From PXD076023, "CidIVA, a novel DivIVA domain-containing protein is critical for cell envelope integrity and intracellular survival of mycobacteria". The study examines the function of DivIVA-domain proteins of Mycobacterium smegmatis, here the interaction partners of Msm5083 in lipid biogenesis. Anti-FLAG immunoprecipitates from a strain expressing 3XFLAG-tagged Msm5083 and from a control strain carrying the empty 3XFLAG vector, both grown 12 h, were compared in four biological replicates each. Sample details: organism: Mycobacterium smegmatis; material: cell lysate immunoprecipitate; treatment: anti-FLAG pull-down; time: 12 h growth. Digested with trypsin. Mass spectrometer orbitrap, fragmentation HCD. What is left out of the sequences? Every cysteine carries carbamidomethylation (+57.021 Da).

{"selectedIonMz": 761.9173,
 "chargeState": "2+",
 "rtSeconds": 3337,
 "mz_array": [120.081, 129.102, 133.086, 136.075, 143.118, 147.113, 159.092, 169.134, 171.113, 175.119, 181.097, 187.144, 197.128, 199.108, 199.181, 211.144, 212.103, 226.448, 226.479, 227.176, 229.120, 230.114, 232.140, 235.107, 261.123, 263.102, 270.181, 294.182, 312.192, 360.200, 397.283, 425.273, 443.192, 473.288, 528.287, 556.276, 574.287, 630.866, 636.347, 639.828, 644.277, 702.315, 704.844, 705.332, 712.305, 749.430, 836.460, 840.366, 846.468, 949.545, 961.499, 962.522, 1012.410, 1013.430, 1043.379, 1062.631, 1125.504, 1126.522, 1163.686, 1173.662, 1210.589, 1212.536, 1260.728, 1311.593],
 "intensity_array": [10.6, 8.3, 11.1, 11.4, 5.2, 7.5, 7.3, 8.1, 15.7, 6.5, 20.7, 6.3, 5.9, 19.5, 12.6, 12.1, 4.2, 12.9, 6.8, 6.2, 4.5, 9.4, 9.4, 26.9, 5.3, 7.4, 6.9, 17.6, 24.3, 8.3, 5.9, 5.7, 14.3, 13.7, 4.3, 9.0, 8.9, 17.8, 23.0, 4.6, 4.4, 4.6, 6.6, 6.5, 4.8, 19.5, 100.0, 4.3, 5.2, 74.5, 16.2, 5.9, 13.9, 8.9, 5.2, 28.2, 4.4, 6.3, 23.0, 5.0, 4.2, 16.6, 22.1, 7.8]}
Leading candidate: DFPTLISLYLQGR
Confidence in the match: 0.99
Modifications: none; Chemical formula: C71H111N17O20; Mass error: +0.6 ppm; Share of listed intensity explained: 68%; Bonds covered: 11 of 12
Labelled peaks:
836.460,y7
949.545,y8
1062.631,y9
235.107,a2
312.192,internal PTL
1163.686,y10
636.347,y5
1260.728,y11
181.097,internal PT-H2O
199.108,internal PT
749.430,y6
630.866,y11++
294.182,internal PTL-H2O
171.113,internal PT-CO
443.192,b4-H2O
473.288,y4
199.181,internal LI-CO
136.075,Y immonium
120.081,F immonium
232.140,y2
556.276,b5-H2O
574.287,b5
360.200,y3
263.102,b2
175.119,y1
227.176,internal LI
425.273,internal PTLI